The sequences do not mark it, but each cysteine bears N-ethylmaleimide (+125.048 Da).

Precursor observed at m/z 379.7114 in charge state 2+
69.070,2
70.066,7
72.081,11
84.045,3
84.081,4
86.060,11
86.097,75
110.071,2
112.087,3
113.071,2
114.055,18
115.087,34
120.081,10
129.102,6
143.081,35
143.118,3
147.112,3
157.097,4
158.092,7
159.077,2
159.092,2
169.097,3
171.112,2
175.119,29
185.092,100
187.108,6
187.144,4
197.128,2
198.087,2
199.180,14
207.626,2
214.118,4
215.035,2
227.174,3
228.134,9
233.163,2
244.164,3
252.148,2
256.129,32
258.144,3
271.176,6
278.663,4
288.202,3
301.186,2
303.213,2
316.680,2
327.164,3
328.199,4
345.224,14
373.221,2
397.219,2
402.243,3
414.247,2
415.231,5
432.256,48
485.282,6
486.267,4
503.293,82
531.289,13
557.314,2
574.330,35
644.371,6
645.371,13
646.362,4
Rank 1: [Acetyl]-AAAASGLR - 0.99
Modifications: acetylation on the N-terminus
Error: -0.0 ppm
Backbone bonds with an ion: 7 of 7
Measured neutral mass: 757.408 Da
Stretches of unproven order: none
Fragment matches: 175.119: y1; 288.202: y2; 345.224: y3; 432.256: y4; 503.293: y5; 252.148: y5++; 574.330: y6; 645.371: y7; 114.055: b1; 185.092: b2; 256.129: b3; 327.164: b4; 158.092: y1-NH3; 271.176: y2-NH3; 328.199: y3-NH3; 414.247: y4-H2O; 415.231: y4-NH3; 207.626: y4-H2O++; 485.282: y5-H2O; 486.267: y5-NH3; 278.663: y6-H2O++; 86.060: a1; 157.097: a2; 228.134: a3; 115.087: AA-CO internal; 143.081: AA internal; 143.118: GL-CO internal; 159.077: AS internal; 171.112: GL internal; 214.118: AAA internal; 258.144: SGL internal; 86.097: Imm-L/I; 112.087: Imm-R-NH3

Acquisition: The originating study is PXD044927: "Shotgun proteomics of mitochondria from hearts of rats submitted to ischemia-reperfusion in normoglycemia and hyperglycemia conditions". Sample source (organism): Rattus norvegicus. Sample details: material: cardiac mitochondria; treatment: ex vivo ischemia-reperfusion; medium: hyperglycemic Krebs-Henseleit buffer. Protein cleavage by trypsin. Spectra from Q Exactive HF.